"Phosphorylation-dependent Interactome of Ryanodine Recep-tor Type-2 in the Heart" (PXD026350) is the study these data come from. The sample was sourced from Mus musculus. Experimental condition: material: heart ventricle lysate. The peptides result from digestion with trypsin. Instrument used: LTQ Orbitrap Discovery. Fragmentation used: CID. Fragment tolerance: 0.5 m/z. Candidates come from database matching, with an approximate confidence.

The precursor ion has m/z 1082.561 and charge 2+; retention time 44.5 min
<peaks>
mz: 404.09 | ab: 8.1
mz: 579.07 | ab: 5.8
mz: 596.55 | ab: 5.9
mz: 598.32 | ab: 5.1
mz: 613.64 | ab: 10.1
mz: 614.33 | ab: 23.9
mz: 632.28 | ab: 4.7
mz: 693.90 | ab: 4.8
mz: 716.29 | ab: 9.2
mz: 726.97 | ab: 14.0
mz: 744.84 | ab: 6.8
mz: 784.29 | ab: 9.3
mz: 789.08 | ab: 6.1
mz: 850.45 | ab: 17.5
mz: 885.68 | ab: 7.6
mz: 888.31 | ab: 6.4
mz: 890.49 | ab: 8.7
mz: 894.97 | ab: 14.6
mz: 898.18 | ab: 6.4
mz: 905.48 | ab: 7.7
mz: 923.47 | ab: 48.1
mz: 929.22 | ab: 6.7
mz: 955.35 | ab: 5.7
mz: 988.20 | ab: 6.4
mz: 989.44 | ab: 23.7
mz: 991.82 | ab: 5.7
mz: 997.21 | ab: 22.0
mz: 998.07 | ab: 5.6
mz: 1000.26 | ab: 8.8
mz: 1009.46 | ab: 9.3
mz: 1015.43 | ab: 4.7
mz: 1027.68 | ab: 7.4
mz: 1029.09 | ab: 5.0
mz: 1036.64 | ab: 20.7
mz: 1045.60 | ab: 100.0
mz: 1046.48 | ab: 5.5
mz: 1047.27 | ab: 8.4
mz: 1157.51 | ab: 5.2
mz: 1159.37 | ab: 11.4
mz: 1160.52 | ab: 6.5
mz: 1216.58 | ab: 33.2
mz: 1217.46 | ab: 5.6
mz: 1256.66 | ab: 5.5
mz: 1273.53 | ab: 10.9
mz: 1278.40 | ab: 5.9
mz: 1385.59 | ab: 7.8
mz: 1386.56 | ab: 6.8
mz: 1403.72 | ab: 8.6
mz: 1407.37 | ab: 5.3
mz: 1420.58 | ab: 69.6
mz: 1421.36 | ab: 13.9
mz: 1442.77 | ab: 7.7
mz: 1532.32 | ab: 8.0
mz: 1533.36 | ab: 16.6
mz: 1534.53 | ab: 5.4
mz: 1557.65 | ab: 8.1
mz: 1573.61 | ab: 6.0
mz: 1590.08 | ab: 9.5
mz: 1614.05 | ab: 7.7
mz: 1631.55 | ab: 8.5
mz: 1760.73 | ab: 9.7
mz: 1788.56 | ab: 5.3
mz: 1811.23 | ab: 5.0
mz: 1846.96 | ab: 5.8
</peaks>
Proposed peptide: (cam)-NFGPTGIGFGGLTQQVEKKE
ID confidence: highly likely, 85%
Runners-up: anything else (less likely, 15%)
Modified residues: carbamidomethylation on the N-terminus; Elemental formula: C96H150N26O31; Explained intensity: 45%; Cleavages seen: 11 of 19; Precursor neutral mass: 2163.107 Da; Residues the ladder does not order: P4-I7, G8-F9, G11-L12, K18-E20
Matched peaks: 404.09: y3, 614.33: y5-H2O or b6-NH3, 632.28: y5, 716.29: a7, 726.97: b7-NH3, 784.29: b8-NH3, 888.31: y7, 894.97: y17²⁺, 923.47: y18²⁺, 989.44: y8, 997.21: y19²⁺, 1157.51: b12-H2O, 1159.37: y10, 1160.52: y10 iso1, 1216.58: y11, 1217.46: y11 iso1, 1403.72: y13-NH3, 1420.58: y13, 1573.61: y15-NH3, 1631.55: b16, 1760.73: b17